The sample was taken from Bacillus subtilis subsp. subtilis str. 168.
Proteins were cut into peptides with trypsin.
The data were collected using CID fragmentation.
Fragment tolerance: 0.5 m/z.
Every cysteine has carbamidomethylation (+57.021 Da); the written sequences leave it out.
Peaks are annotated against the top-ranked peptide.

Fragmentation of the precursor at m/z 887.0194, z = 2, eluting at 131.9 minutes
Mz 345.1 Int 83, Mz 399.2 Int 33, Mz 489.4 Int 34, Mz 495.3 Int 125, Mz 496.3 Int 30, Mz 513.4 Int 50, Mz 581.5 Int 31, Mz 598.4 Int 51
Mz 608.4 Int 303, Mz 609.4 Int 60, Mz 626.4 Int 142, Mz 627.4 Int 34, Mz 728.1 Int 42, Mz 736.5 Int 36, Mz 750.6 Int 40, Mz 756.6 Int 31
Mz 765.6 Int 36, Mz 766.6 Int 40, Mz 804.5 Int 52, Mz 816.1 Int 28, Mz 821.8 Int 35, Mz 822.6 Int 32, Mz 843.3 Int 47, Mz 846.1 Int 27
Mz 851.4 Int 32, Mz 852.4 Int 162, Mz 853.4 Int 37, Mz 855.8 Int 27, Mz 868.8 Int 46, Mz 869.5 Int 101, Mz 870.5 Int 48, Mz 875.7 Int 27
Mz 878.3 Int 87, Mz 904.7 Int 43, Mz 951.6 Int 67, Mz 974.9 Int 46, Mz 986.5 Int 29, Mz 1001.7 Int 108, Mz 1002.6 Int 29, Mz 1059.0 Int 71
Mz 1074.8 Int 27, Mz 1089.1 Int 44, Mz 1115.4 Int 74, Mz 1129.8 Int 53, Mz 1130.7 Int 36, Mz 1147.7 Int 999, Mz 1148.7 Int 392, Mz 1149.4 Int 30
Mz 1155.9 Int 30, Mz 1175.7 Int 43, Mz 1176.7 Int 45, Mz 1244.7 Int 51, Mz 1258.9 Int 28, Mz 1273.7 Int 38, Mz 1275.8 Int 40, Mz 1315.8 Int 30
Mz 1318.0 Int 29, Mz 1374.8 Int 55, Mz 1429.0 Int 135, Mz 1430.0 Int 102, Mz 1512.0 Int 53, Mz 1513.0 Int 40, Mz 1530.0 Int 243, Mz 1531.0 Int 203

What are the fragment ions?
mz,ion
345.1,y3
765.6,y7
852.4,y8
951.6,y9
1147.7,y11
1374.8,y14
399.2,b4
513.4,b6
626.4,b7
822.6,b9
1258.9,b13
1315.8,b14
1429.0,b15
1530.0,b16
1129.8,y11-H2O
495.3,b6-H2O
608.4,b7-H2O
804.5,b9-H2O
1512.0,b16-H2O
598.4,a7
878.3,precursor-H2O 2+
627.4,b7 13C
853.4,y8 13C
1148.7,y11 13C
1430.0,b15 13C
1513.0,b16-H2O 13C
1531.0,b16 13C

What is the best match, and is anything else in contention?
ALTLGGIPVVSHLGLTPQ
ID confidence: 99%

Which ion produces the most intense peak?
The peak at m/z 1147.7 is assigned to y11, which represents the last 11 residues (PVVSHLGLTPQ), charge 1+.

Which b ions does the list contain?
b4, b6, b7, b9, b13, b14, b15 and b16.

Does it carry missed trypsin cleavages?
Zero.

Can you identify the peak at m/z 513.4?
The m/z 513.4 peak is b6, meaning the first 6 residues (ALTLGG), charge 1+.